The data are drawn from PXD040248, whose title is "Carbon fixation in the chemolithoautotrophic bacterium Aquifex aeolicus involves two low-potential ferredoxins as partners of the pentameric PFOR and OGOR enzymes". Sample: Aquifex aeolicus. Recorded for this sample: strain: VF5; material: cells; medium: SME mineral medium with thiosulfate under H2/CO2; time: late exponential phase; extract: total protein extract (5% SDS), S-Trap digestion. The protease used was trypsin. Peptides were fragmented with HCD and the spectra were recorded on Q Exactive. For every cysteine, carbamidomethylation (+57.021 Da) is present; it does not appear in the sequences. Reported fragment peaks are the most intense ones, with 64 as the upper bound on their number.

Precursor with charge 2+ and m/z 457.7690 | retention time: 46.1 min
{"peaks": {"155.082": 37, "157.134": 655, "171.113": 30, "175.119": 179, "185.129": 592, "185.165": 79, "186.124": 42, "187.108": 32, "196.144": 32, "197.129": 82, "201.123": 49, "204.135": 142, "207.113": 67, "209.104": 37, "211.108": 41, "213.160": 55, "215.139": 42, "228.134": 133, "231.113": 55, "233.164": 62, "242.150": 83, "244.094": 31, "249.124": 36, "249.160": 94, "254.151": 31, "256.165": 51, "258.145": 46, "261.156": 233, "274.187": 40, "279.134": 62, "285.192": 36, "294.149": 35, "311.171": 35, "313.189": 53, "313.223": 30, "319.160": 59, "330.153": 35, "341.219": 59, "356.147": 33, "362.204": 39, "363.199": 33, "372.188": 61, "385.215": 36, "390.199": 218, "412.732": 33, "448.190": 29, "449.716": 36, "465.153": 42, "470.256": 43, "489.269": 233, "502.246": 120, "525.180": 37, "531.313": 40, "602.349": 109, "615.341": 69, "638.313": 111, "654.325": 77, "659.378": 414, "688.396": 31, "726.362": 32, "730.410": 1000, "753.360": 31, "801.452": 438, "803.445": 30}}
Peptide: LAAGLVEGGK (high, 99%)
Modified residues: none
Theoretical neutral mass: 913.5233 Da
Bonds covered: 8 of 9
From protein: Elongation factor Tu (tufA, O66429)
Position in protein: 36-45
Organism: Aquifex aeolicus
Cleavage: one end was not made by the enzyme
Order taken from the database: G9-K10
Assignments: {"730.410": "y(8)+", "157.134": "a(2)+", "185.129": "b(2)+", "801.452": "y(9)+", "659.378": "y(7)+", "261.156": "y(3)+", "489.269": "y(5)+", "390.199": "y(4)+", "204.135": "y(2)+", "602.349": "y(6)+", "242.150": "int AGL", "185.165": "int LV-CO", "372.188": "y(4)-H2O+", "341.219": "int AGLV", "213.160": "int LV", "313.189": "b(4)+", "256.165": "b(3)+", "186.124": "y(2)-H2O+", "285.192": "a(4)+", "187.108": "y(2)-NH3+", "244.094": "int EGG", "171.113": "int GL"}